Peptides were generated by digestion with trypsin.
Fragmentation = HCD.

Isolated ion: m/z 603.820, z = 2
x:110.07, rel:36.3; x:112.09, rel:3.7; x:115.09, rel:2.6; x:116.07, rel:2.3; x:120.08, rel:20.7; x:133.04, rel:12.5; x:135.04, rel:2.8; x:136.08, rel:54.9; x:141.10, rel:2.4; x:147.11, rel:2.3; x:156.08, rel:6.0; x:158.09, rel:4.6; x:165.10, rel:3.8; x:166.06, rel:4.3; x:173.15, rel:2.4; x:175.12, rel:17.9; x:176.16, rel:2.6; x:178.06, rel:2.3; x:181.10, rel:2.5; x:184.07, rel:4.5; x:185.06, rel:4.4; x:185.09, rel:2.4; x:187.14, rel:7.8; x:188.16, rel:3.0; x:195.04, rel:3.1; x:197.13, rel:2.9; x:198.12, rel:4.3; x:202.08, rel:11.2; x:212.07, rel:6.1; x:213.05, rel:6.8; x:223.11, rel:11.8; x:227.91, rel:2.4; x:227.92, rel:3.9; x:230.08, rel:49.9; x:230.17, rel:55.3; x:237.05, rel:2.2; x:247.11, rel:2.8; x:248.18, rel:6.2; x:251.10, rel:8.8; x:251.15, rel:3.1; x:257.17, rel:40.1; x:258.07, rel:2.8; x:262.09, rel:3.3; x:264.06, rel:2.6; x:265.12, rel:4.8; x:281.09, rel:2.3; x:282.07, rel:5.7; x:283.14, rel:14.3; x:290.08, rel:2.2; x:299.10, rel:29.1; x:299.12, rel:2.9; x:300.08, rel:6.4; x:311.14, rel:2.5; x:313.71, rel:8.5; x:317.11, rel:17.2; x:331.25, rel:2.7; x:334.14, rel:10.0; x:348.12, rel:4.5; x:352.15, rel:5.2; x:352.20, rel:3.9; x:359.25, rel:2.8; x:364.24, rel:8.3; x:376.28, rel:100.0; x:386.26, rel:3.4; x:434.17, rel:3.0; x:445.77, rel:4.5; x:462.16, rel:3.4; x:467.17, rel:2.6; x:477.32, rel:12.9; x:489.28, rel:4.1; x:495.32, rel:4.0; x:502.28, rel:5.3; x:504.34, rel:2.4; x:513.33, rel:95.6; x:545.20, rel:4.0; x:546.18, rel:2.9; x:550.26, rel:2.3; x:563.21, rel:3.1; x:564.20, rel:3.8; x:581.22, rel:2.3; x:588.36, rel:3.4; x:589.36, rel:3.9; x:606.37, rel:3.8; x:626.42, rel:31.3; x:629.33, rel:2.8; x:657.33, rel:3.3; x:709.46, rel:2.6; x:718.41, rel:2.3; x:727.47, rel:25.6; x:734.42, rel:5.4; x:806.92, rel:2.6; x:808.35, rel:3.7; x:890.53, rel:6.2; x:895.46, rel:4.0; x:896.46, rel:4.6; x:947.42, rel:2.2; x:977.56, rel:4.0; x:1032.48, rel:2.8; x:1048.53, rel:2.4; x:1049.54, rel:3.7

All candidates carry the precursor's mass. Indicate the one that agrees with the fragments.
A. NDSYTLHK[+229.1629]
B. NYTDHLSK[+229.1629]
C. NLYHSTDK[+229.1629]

NDSYTLHK[+229.1629], candidate A.

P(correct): 99%
Peaks accounted for: {"376.28": "y1+", "513.33": "y2+", "626.42": "y3+", "727.47": "y4+", "364.24": "y4++", "890.53": "y5+", "445.77": "y5++", "977.56": "y6+", "489.28": "y6++", "230.08": "b2+", "317.11": "b3+", "581.22": "b5+", "359.25": "y1-NH3+", "495.32": "y2-H2O+", "709.46": "y4-H2O+", "212.07": "b2-H2O+", "213.05": "b2-NH3+", "299.10": "b3-H2O+", "300.08": "b3-NH3+", "462.16": "b4-H2O+", "563.21": "b5-H2O+", "564.20": "b5-NH3+", "202.08": "a2+", "223.11": "internal-SY-CO", "247.11": "internal-YT-H2O", "251.10": "internal-SY", "251.15": "internal-LH", "265.12": "internal-YT", "334.14": "internal-SYT-H2O", "352.15": "internal-SYT", "352.20": "internal-TLH", "467.17": "internal-DSYT", "110.07": "imm H", "136.08": "imm Y", "230.17": "intact tag"}